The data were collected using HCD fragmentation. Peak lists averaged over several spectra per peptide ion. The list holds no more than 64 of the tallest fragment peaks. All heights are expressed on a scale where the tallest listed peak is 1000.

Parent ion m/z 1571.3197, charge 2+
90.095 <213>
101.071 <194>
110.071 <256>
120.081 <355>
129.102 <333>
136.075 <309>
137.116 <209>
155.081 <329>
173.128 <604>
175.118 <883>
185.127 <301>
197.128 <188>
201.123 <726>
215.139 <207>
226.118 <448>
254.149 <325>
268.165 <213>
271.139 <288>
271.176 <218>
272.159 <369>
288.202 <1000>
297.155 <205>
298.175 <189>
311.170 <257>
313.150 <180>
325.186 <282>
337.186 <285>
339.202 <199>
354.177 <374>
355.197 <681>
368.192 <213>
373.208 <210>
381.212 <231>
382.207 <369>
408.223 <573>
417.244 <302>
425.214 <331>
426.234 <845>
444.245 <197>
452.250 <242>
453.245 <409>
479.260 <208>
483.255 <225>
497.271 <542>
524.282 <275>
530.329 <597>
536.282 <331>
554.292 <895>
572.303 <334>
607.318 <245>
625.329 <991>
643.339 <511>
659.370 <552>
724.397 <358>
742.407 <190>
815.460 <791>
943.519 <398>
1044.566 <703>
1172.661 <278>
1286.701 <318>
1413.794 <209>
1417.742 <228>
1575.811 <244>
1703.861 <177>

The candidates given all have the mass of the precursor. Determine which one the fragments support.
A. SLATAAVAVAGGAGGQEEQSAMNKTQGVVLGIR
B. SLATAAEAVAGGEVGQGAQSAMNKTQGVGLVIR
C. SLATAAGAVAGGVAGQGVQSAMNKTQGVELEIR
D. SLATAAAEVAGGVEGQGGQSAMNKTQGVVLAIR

SLATAAGAVAGGVAGQGVQSAMNKTQGVELEIR, labeled C. Compare the matched b and y ions: 6 for A, 6 for B, 20 for C and 6 for D.

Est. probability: 99%
Fragment assignments:
175.118 y1
288.202 y2
417.244 y3
530.329 y4
659.370 y5
815.460 y7
943.519 y8
1044.566 y9
1172.661 y10
1286.701 y11
1417.742 y12
1575.811 y14
1703.861 y15
201.123 b2
272.159 b3
373.208 b4
444.245 b5
572.303 b7
643.339 b8
742.407 b9
271.176 y2-NH3
254.149 b3-H2O
355.197 b4-H2O
426.234 b5-H2O
497.271 b6-H2O
554.292 b7-H2O
625.329 b8-H2O
724.397 b9-H2O
173.128 a2
185.127 internal LA
271.139 internal AAGA
101.071 immonium Q